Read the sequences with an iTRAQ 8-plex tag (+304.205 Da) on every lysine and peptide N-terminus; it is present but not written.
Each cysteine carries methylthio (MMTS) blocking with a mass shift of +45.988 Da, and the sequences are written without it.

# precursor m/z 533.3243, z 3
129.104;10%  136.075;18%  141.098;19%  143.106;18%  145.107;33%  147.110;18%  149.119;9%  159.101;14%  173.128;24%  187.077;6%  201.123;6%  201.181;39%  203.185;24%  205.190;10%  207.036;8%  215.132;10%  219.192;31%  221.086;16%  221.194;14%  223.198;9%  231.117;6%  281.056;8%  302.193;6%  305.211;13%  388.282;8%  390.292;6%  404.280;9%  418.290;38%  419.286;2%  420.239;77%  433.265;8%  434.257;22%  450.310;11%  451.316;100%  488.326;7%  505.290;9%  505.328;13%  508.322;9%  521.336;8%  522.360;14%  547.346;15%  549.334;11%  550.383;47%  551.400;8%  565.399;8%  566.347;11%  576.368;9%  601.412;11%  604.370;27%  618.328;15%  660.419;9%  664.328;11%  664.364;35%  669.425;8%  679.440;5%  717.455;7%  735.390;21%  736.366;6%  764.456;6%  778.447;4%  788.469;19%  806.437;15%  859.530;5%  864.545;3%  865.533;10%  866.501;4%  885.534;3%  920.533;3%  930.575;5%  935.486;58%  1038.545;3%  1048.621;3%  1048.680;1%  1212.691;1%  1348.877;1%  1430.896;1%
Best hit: LMDAAELVK - high
Mods: only the fixed ones
Molecular formula: C57[13C]14H124N16[15N]2O20S
Error: +8.8 ppm
Explained intensity: 31%
Cleavages seen: 8 of 8
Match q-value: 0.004
Protein: CWF19-like protein 1 (CWF19L1, Q69YN2)
Organism: Homo sapiens
Order not fixed by the main ion series: none
Ion assignments: 451.316 y1 +K, 550.383 y2 +V, 418.290 b1 +L, 549.334 b2 +M, 664.364 b3 +D, 735.390 b4 +A, 806.437 b5 +A, 935.486 b6 +E, 521.336 a2, 305.211 cleaved tag

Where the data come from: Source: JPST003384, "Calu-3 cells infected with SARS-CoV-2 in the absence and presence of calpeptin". The sample was sourced from Homo sapiens. Experimental condition: strain: Calu-3; material: cells. The digest was prepared with trypsin. The spectra were recorded on TripleTOF 5600.